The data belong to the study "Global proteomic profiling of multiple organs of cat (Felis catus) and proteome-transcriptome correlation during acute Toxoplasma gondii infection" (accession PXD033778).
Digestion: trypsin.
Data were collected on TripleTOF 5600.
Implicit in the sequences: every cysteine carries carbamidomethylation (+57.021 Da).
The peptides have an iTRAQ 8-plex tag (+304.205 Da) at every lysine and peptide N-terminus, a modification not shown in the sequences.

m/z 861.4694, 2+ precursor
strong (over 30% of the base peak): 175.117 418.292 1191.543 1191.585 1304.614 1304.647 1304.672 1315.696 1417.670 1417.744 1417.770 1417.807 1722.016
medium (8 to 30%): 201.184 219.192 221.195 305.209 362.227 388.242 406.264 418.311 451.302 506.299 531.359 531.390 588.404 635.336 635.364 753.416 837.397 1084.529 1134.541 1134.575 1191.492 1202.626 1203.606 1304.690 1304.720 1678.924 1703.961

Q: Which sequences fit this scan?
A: ILGPAESDEFLAR
Reliability: 0.99
Not ruled out: none

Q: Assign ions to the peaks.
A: 418.292 b1, 1304.647 y12, 1191.543 y11, 175.117 y1, 305.209 intact tag, 531.390 b2, 635.364 y5, 1134.541 y10, 588.404 b3, 506.299 y4, 837.397 y7